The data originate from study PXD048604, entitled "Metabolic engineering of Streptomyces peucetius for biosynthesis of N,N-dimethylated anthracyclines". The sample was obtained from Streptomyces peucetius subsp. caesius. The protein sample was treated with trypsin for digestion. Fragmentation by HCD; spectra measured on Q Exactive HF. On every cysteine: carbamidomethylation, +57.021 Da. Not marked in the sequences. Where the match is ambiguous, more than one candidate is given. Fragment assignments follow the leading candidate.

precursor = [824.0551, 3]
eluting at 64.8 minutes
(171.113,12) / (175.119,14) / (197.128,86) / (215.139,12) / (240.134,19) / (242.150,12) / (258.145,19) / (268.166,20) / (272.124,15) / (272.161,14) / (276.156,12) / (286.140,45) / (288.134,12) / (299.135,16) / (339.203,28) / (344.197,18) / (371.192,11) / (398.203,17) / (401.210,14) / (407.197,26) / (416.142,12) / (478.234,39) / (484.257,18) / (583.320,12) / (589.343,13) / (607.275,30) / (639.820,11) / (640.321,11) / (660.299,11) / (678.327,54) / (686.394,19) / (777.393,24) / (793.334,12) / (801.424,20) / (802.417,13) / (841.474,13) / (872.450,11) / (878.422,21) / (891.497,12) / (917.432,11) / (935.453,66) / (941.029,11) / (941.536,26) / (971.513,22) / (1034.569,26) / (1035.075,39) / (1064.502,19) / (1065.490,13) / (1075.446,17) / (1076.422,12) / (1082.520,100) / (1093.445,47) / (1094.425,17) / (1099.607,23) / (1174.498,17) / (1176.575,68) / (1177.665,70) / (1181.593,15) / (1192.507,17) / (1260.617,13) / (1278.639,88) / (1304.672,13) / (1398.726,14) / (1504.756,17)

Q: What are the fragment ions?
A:
y10	1082.520
y12	1278.639
int(VP)	197.128
y9	935.453
b11	1093.445
y4	478.234
y5	607.275
y3	407.197
y7	777.393
y8	878.422
y10-H2O	1064.502
y2-H2O	258.145
int(PVF)	344.197
b12	1192.507
b11-H2O	1075.446
b12-H2O	1174.498
b5-H2O	398.203
b4-H2O	299.135
int(AEA)	272.124
y11	1181.593
int(TVA)	272.161
y12-H2O	1260.617
y10-NH3	1065.490
y2	276.156
b11-NH3	1076.422
int(VA)	171.113
b8	793.334
int(DGNE)	416.142
y12++ isotope	640.321
b7-H2O	660.299
y9-H2O	917.432
int(VAEA)	371.192
y12++	639.820

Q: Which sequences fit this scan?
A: {"AGTSVDFDGNEVPVFGTVAEAMEK": 0.99}

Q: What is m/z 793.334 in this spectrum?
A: The ion b8 accounts for m/z 793.334: the first 8 residues (AGTSVDFD), charge 1+.

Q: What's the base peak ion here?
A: That's y10 at m/z 1082.520, in other words the last 10 residues (FGTVAEAMEK), charge 1+.

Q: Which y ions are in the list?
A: y2, y3, y4, y5, y7, y8, y9, y10, y11 and y12.